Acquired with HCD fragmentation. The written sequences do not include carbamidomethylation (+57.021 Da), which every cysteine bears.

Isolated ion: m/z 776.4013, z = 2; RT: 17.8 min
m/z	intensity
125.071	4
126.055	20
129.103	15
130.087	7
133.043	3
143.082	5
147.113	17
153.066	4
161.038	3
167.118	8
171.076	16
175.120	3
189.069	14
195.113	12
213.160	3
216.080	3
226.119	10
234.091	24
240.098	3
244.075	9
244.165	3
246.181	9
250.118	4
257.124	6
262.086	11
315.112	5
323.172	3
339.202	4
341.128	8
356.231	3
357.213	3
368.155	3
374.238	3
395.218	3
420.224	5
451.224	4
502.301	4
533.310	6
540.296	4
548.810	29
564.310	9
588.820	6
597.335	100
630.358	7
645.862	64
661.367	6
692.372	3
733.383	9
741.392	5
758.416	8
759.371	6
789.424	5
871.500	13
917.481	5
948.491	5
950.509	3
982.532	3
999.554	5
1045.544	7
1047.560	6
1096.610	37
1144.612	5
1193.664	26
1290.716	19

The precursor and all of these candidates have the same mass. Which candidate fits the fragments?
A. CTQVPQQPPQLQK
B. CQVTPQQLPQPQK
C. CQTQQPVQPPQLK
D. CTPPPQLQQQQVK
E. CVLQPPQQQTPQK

Selected: D, CTPPPQLQQQQVK. The number of matched b and y ions is 4 for A, 2 for B, 1 for C, 15 for D and 1 for E.

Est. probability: 0.99
Fragment matches: {"y1-H2O": 129.103, "y1-NH3": 130.087, "a1": 133.043, "y1": 147.113, "PP-CO internal": 167.118, "PP internal": 195.113, "PQ internal": 226.119, "a2": 234.091, "b2-H2O": 244.075, "y2": 246.181, "QQ internal": 257.124, "b2": 262.086, "PPQ internal": 323.172, "PQL internal": 339.202, "b3-H2O": 341.128, "y3-H2O": 356.231, "y3-NH3": 357.213, "y3": 374.238, "PPPQ internal": 420.224, "y4": 502.301, "PPPQL internal": 533.310, "y9-NH3++": 540.296, "y9++": 548.810, "PPQLQ internal": 564.310, "y10-NH3++": 588.820, "y10++": 597.335, "y5": 630.358, "y11++": 645.862, "PPPQLQ internal": 661.367, "PPQLQQ internal": 692.372, "y6-NH3": 741.392, "y6": 758.416, "y7": 871.500, "y8-NH3": 982.532, "y8": 999.554, "y9": 1096.610, "y10": 1193.664, "y11": 1290.716}